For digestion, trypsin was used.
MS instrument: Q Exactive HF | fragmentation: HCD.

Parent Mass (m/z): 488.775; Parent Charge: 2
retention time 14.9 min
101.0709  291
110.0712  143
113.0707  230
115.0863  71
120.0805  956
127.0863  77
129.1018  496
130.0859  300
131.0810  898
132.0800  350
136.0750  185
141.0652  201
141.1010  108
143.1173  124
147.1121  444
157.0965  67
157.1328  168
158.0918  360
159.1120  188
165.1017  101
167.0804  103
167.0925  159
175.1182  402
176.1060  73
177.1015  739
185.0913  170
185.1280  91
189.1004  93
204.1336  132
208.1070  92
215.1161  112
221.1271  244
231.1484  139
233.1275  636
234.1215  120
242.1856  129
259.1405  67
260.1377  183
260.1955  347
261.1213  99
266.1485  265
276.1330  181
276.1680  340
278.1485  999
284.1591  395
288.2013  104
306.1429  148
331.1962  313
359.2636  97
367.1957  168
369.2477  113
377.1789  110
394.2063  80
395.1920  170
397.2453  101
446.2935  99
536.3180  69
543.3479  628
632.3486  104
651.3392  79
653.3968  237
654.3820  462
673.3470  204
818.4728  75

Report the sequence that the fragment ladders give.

The precursor, m/z 488.775 with charge state 2+, has neutral mass 975.535 Da.

y ladder as read from the C-terminus, with water plus a proton (19.018) as the base:
y1 147.1121: +128.0943 = K
y2 260.1955: +113.0834 = L/I
y3 359.2636: +99.0681 = V
y4 446.2935: +87.0299 = S
y5 543.3479: +97.0544 = P
y7 818.4728: +275.1249 = a gap consistent with F + Q, or K + M(+15.99)
Final y -> MH+: 158.07 = T with the terminal +57.02

Putting the steps together: (+57.02)-T<275.1249>PSVLK. This is not a full sequence. Each L may be isoleucine.

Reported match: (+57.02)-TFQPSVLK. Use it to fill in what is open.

Gap 275.1249 -> FQ (275.127)
Peptide mass: 975.539 Da (calculated).

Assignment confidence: 0.85
Explained peaks: Q immonium = 101.0709, F immonium = 120.0805, y1-H2O = 129.1018, y1-NH3 = 130.0859, a1 = 131.0810, y1 = 147.1121, y2-H2O = 242.1856, y2 = 260.1955, int(PSV-H2O) = 266.1485, a2 = 278.1485, int(PSV) = 284.1591, b2 = 306.1429, y3 = 359.2636, int(PSVL) = 397.2453, y4 = 446.2935, y5 = 543.3479, y6-H2O = 653.3968, y6-NH3 = 654.3820, y7 = 818.4728